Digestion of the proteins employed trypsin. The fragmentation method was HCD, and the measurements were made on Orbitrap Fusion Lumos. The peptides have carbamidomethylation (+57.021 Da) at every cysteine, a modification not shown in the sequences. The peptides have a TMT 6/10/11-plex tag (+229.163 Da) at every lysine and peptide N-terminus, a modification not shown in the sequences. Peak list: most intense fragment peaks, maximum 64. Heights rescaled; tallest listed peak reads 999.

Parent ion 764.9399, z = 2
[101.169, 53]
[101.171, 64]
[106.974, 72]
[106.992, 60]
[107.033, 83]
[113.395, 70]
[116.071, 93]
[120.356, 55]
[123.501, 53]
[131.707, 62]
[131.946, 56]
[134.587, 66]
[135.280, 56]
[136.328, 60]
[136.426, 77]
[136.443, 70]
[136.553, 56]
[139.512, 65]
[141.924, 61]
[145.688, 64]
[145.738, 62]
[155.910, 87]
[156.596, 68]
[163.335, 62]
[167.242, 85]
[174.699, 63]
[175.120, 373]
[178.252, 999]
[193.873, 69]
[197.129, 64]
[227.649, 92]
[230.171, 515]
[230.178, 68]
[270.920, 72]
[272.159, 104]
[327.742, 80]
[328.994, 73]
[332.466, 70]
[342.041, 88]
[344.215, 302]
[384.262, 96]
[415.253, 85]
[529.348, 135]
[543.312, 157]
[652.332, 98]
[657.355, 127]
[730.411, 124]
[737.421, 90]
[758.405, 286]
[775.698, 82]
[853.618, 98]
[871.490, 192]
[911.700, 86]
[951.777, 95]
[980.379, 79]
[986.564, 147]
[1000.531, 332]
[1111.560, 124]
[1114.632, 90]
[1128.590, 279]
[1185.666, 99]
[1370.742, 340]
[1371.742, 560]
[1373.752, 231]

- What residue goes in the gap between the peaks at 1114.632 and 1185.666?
  Here the gap is 71.034, a match for alanine (A) with its residue mass of 71.037.

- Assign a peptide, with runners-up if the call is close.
  NAQNTLEQLLR (firm, 99%)

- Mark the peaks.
  y1	175.120
y4	529.348
y8	986.564
y9	1114.632
y10	1185.666
b1	344.215
b2	415.253
b3	543.312
b4	657.355
b5	758.405
b6	871.490
b7	1000.531
b8	1128.590
y3-NH3	384.262
b8-NH3	1111.560
a5	730.411
whole tag	230.171

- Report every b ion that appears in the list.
  b1, b2, b3, b4, b5, b6, b7 and b8.

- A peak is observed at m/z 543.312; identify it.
  The ion observed at m/z 543.312 is b3. It represents the first 3 residues (NAQ), charge 1+.

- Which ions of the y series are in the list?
  y1, y4, y8, y9 and y10.